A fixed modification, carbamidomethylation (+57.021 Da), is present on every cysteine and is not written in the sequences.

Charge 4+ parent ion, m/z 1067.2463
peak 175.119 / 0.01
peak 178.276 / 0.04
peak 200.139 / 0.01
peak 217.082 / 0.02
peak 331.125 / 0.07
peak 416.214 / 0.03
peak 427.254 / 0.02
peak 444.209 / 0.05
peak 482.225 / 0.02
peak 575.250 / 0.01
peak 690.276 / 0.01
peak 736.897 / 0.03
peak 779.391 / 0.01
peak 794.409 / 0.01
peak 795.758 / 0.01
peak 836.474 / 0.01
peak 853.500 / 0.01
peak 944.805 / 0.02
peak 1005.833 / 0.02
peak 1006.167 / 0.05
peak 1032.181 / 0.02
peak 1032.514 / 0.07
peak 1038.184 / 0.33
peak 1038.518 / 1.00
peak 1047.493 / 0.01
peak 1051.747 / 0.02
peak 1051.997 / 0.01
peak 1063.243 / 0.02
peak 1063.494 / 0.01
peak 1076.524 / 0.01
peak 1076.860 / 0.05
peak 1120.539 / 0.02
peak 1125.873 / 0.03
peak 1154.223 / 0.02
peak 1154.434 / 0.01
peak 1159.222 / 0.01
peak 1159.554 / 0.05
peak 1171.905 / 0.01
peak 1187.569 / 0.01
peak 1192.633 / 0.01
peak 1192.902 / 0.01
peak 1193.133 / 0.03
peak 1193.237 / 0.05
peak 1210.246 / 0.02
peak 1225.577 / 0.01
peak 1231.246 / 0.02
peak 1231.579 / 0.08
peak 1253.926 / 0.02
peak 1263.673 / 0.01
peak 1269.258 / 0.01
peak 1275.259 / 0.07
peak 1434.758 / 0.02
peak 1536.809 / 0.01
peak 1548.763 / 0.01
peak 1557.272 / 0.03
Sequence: SENLMDTTM(ox)DPPSSMNDALREVVEDETELFPPNLTRR (confidence 0.80); SENLMDTTMDPPSSM(ox)NDALREVVEDETELFPPNLTRR (confidence 0.05)
Protein match: DNA replication licensing factor MCM7 (MCM7, P38132)
Precursor neutral mass: 4264.956 Da
Annotated peaks under the best match:
  1038.518 y27+++ 13C
  1038.184 y27+++
  1231.579 y32+++ 13C
  331.125 b3
  444.209 b4
  1193.237 y31+++ 13C
  1006.167 y26+++ 13C
  736.897 y12++
  416.214 a4
  1193.133 y20++ 13C
  217.082 b2
  427.254 y7++
  1231.246 y32+++
  1005.833 y26+++
  175.119 y1
  1154.434 b10
  1192.902 y31+++
  853.500 y7
  836.474 y7-NH3
  1192.633 y20++
  575.250 b5
  1076.524 y28+++
  794.409 y13++
  1159.222 y30+++
  690.276 b6

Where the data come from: The origin of the sample is Saccharomyces cerevisiae. Recorded for this sample: run type: fraction series; material: purified MCM2-7 double hexamer-Sld3/Sld7 protein complex; treatment: BS3 crosslinking; dose: 5 mM BS3; extract: tryptic peptides, size exclusion enriched crosslinked peptides; fraction: SEC fraction 6. The protein sample was treated with trypsin for digestion. Which instrument? Orbitrap Fusion Lumos.